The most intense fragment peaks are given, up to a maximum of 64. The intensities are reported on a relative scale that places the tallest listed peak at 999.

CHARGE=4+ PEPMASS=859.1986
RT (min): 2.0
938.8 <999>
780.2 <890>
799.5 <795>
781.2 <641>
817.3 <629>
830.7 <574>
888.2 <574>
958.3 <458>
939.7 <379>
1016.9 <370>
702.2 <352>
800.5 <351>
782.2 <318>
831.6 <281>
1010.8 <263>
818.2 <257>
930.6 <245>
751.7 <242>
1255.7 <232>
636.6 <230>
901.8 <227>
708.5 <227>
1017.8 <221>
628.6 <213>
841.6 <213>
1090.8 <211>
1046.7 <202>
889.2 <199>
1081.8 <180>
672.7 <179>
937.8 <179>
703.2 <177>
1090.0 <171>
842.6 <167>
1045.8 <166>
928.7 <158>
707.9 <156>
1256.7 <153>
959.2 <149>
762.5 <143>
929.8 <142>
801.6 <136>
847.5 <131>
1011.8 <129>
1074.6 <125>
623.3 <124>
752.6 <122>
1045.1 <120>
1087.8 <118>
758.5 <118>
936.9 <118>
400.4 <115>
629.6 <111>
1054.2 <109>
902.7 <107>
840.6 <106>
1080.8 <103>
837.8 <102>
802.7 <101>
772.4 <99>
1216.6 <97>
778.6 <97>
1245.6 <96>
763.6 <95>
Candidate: FPIGISFPAGSGLVAFAAATGVM[Oxidation]PLDMPESVLVR
Chance of being right: 0.85
Molecular formula: C158H249N37O44S2
Theoretical neutral mass: 3432.7826 Da
Mass error: -5.0 ppm
Share of listed intensity explained: 53%
Peak assignments:
938.8 <999> "b20++"
780.2 <890> "y14++"
799.5 <795> "y7"
781.2 <641> "n/a"
817.3 <629> "b17++"
830.7 <574> "y15++"
888.2 <574> "b19++"
958.3 <458> "b21-H2O++"
939.7 <379> "n/a"
1016.9 <370> "b22++"
702.2 <352> "y12++ or y6"
800.5 <351> "y7 isotope"
782.2 <318> "n/a"
831.6 <281> "n/a"
1010.8 <263> "y19++"
818.2 <257> "n/a"
930.6 <245> "y8 or b9"
751.7 <242> "y13++"
1255.7 <232> "y11"
636.6 <230> "n/a"
901.8 <227> "y17++"
708.5 <227> "n/a"
1017.8 <221> "n/a"
628.6 <213> "y11++"
841.6 <213> "b8-H2O"
1090.8 <211> "n/a"
1046.7 <202> "n/a"
889.2 <199> "n/a"
1081.8 <180> "n/a"
672.7 <179> "n/a"
937.8 <179> "n/a"
703.2 <177> "n/a"
1090.0 <171> "n/a"
842.6 <167> "n/a"
1045.8 <166> "n/a"
928.7 <158> "n/a"
707.9 <156> "n/a"
1256.7 <153> "y11 isotope"
959.2 <149> "n/a"
762.5 <143> "b7"
929.8 <142> "n/a"
801.6 <136> "n/a"
847.5 <131> "n/a"
1011.8 <129> "n/a"
1074.6 <125> "b11"
623.3 <124> "n/a"
752.6 <122> "n/a"
1045.1 <120> "n/a"
1087.8 <118> "n/a"
758.5 <118> "n/a"
936.9 <118> "n/a"
400.4 <115> "y7++"
629.6 <111> "n/a"
1054.2 <109> "n/a"
902.7 <107> "n/a"
840.6 <106> "n/a"
1080.8 <103> "n/a"
837.8 <102> "n/a"
802.7 <101> "n/a"
772.4 <99> "n/a"
1216.6 <97> "n/a"
778.6 <97> "n/a"
1245.6 <96> "n/a"
763.6 <95> "n/a"

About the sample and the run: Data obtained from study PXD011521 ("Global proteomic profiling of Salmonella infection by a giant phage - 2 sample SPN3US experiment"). Digest: trypsin. The spectra were recorded on LTQ Orbitrap Velos. Fragment masses are of low resolution, good to about 0.5 m/z.